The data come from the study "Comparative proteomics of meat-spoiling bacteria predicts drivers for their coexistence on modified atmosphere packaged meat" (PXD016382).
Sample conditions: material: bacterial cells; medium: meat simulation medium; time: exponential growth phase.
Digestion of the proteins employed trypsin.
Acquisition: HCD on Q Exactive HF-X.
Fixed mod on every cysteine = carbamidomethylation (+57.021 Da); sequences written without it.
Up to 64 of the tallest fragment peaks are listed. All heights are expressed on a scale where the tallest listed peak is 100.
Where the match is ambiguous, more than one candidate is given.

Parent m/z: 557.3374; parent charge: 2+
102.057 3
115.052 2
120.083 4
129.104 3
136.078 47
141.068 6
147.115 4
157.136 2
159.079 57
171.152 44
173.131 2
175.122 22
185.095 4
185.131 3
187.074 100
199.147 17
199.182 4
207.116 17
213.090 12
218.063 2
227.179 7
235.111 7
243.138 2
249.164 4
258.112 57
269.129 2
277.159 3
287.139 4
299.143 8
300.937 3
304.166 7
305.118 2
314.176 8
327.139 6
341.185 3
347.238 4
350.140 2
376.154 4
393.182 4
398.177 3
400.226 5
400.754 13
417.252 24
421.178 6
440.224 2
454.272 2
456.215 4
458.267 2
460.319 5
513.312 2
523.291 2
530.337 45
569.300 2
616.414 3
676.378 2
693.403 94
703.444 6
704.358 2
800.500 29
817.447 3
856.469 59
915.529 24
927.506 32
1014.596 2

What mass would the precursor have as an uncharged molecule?
Result 1112.660 Da; calc: (m/z − 1.00728) × 2.

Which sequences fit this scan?
  VVDPSGVISIK [very high]

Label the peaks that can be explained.
y1 at 147.115, y3 at 347.238, y4 at 460.319, y6 at 616.414, y7 at 703.444, y8 at 800.500, y8 2+ at 400.754, y9 at 915.529, y9 2+ at 458.267, y10 at 1014.596, b2 at 199.147, b3 at 314.176, y1-H2O at 129.104, a2 at 171.152
Likely also present: DAAYYIIER [z=2] - y1 at 175.122, b2 at 187.074, b3 at 258.112, y2 at 304.166, y3 at 417.252, b4 at 421.178, y4 at 530.337, y5 at 693.403, y6 at 856.469, y7 at 927.506